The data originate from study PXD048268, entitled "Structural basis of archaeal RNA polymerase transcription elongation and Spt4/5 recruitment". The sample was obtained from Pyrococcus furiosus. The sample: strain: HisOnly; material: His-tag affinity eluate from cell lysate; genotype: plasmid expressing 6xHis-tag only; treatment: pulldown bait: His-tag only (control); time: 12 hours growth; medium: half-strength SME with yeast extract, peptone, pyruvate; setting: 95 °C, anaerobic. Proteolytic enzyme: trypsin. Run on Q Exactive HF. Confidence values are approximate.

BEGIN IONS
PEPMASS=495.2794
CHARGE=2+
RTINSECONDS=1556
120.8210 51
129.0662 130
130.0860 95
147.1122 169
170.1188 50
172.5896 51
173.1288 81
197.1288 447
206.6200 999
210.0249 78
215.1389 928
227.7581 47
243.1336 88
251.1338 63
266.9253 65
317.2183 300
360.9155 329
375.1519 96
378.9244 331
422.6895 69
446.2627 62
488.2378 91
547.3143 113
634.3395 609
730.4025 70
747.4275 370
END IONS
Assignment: EILSTEGIK (prob. 99%)
Molecular formula: C43H76N10O16
Theoretical neutral mass: 988.5441 Da
Error: +0.2 ppm
Share of listed intensity explained: 50%
Backbone bonds with an ion: 6 of 8
Protein: Ferritin-like-encapsulin shell fusion protein (enc, Q8U1L4)
Precursor neutral mass: 988.544 Da
Peak assignments: a2 (215.1389) | y6 (634.3395) | y7 (747.4275) | y3 (317.2183) | y1 (147.1122) | y5 (547.3143) | internal STEG (375.1519) | y1-17 (130.0860) | b2 (243.1336) | y7-17 (730.4025) | y4 (446.2627)